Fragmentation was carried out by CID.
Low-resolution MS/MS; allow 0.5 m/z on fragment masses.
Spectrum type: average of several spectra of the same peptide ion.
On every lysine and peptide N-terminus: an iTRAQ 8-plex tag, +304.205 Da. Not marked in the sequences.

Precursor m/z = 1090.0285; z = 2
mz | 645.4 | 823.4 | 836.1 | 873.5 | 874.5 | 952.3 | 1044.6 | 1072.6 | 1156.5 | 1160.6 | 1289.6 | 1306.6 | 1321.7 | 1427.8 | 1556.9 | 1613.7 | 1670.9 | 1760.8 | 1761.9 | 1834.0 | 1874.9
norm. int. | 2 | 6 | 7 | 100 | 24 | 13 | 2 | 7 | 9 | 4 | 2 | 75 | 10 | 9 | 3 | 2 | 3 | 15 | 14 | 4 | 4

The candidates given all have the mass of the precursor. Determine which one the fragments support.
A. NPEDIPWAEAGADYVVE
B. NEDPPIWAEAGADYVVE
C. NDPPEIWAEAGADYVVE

A - NPEDIPWAEAGADYVVE. How many b and y ions does each candidate match? 10 for A, 7 for B and 7 for C.

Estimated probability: 99%
Peak assignments: 873.5 b5, 1306.6 y12, 874.5 b5+i, 1760.8 y16, 1761.9 y16+i, 952.3 y9, 1156.5 b7, 1427.8 b10, 823.4 y8, 1834.0 b14, 1670.9 b13, 645.4 b3